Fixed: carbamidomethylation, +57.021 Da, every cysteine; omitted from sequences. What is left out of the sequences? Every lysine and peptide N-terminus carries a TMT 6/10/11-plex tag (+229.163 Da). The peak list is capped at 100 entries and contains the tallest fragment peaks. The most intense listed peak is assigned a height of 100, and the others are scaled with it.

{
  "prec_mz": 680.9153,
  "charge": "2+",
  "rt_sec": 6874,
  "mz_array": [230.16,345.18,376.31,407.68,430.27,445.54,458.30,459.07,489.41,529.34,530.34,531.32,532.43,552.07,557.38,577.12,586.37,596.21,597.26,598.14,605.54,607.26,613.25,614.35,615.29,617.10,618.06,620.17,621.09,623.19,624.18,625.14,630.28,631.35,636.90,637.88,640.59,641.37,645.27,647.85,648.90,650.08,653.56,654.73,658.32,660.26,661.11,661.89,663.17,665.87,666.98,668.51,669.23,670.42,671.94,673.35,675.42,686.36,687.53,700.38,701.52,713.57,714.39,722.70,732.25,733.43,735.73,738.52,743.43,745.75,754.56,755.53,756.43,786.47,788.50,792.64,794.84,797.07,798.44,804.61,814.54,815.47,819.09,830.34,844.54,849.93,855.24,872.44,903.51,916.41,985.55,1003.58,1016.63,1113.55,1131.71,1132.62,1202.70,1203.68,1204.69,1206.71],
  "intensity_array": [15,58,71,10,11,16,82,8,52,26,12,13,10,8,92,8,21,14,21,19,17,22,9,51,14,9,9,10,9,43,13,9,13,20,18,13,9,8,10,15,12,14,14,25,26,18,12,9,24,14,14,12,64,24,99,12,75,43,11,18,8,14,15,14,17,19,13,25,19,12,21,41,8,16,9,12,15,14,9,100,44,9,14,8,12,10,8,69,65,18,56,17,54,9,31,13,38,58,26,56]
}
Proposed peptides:
#1 DLVEWLK | 0.50
#2 DIVEWLK | 0.50
Precursor neutral mass: 1359.816 Da
What each peak is (first sequence): 345.18 is b1; 376.31 is y1; 430.27 is a2; 458.30 is b2; 489.41 is y2; 529.34 is a3; 557.38 is b3; 671.94 is p-H2O^2; 675.42 is y3; 686.36 is b4; 687.53 is b4 M+1; 786.47 is y4-H2O; 804.61 is y4; 872.44 is b5; 903.51 is y5; 985.55 is b6; 1016.63 is y6

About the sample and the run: The sample is from Homo sapiens. Sample details: fraction: 17. Protease for the digest: trypsin. Spectra were acquired by CID fragmentation; the instrument was Orbitrap Fusion Lumos. The fragment scans are low resolution (about ±0.5 m/z).